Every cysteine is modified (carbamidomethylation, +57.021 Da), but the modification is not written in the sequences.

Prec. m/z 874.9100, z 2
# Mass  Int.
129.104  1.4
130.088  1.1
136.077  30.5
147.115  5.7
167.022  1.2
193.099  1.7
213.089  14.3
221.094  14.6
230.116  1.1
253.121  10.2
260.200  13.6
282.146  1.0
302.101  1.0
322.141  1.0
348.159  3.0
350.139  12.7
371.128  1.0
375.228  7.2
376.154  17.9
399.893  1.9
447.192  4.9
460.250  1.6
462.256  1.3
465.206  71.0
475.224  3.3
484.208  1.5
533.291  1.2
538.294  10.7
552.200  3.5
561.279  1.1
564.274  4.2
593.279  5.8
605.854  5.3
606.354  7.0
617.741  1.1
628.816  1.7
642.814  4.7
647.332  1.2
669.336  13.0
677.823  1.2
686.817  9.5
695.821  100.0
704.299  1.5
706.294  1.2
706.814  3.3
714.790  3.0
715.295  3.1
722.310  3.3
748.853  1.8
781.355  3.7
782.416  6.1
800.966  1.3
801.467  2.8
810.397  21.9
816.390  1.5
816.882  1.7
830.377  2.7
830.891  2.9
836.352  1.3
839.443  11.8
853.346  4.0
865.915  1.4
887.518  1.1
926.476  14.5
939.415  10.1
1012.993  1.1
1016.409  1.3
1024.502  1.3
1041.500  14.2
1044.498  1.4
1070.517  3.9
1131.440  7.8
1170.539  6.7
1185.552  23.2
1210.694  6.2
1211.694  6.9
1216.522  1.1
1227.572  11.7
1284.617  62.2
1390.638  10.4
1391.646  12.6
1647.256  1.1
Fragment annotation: [(147.115, "y1"), (260.200, "y2"), (375.228, "y3"), (538.294, "y4"), (669.336, "y5"), (782.416, "y6"), (839.443, "y7"), (926.476, "y8"), (1041.500, "y9"), (1170.539, "y10"), (1227.572, "y11"), (1390.638, "y12"), (695.821, "y12++"), (484.208, "b9++"), (129.104, "y1-H2O"), (130.088, "y1-NH3"), (686.817, "y12-H2O++"), (213.089, "b2-H2O"), (561.279, "b5-H2O"), (865.915, "precursor-H2O++"), (193.099, "int. YG-CO"), (221.094, "int. YG"), (302.101, "int. GED"), (350.139, "int. YGE"), (136.077, "immonium Y"), (1391.646, "y12 iso1")]
Shortlist:
1) TEKYGEDSGLMYDLK, probability 98%
Formula: C76H117N17O28S; Calculated monoisotopic mass: 1747.7975 Da; Precursor mass error: +4.6 ppm; Share of listed intensity explained: 49%; Bonds covered: 12 of 14; Source protein: Histidine--tRNA ligase, mitochondrial (HARS2, P49590); Measured neutral mass: 1747.805 Da; Order not shown by the fragments: T1-K3

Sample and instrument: The sample was obtained from Homo sapiens. The technique used to fragment the peptides was HCD.